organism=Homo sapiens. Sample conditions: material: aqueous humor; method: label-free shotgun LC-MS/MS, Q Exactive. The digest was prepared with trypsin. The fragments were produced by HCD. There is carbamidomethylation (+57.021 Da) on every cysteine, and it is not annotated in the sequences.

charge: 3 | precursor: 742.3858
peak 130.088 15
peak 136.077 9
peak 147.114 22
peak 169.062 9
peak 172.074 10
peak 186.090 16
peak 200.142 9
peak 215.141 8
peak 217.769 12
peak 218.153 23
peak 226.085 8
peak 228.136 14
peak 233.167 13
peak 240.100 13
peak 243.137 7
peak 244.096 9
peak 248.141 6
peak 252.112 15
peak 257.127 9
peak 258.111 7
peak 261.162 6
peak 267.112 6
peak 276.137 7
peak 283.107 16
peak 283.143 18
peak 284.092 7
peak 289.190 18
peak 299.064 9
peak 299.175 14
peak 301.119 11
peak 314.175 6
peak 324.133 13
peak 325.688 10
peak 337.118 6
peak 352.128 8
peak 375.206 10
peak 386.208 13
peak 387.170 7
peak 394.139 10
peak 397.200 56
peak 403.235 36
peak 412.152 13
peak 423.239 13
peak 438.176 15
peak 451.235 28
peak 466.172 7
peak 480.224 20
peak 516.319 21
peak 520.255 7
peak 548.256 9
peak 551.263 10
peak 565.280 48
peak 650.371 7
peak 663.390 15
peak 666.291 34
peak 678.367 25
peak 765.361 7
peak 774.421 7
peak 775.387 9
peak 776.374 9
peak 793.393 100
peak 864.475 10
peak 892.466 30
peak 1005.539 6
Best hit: LGEHNIEVLEGNEQFINAAK
Probability correct: 90%
Modifications: none; Chemical formula: C97H153N27O33; Error: +10.4 ppm; Matched intensity: 50%
Fragment ions: 130.088: y1-NH3 | 147.114: y1 | 200.142: y2-H2O | 218.153: y2 | 257.127: int(NAA) | 276.137: b5 2+ | 283.107: int(EGN-H2O) | 289.190: y3 | 299.175: int(INA) | 301.119: int(EGN) | 324.133: int(GEH) | 375.206: int(FIN) | 386.208: y4-NH3 | 397.200: b7 2+ | 403.235: y4 | 438.176: int(GEHN) | 516.319: y5 | 551.263: b5 | 663.390: y6 | 774.421: y7-NH3 | 775.387: b7-H2O | 793.393: b7 | 892.466: b8 | 1005.539: b9